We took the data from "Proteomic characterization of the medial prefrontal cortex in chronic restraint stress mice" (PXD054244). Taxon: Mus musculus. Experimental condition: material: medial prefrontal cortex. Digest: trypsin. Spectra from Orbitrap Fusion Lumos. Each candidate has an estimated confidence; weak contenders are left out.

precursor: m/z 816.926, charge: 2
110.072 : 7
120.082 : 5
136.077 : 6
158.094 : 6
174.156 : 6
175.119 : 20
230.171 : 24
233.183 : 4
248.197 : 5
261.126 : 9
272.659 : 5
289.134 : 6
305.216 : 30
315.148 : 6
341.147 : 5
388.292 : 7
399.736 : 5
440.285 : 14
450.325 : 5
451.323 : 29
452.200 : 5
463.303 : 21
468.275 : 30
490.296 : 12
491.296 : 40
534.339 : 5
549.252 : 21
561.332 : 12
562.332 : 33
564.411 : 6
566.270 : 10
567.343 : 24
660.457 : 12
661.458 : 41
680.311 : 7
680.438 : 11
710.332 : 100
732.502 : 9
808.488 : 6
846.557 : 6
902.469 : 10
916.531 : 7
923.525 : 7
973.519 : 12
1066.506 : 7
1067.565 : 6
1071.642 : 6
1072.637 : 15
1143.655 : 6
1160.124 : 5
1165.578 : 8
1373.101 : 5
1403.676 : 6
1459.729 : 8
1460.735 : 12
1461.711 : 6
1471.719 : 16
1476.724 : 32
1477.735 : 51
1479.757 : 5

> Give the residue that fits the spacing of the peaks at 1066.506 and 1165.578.
Measured gap 99.072 versus residue mass 99.068: a match to valine (V).

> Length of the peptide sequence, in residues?
11 amino acid residues.

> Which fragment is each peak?
136.077 (immonium Y), 158.094 (y1-NH3), 175.119 (y1), 289.134 (y2-NH3), 305.216 (intact tag), 440.285 (a1), 452.200 (y3-NH3), 468.275 (b1), 549.252 (y4-NH3), 566.270 (y4), 567.343 (b2), 680.438 (b3), 710.332 (y6), 808.488 (b4), 923.525 (b5), 1066.506 (y9), 1067.565 (b7), 1165.578 (y10)

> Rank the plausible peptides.
1) [TMTpro]-YVLQDGSPYMR, 99%

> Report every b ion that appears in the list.
b1, b2, b3, b4, b5 and b7.

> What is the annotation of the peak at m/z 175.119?
m/z 175.119 = y1; the last residue (R), charge 1+.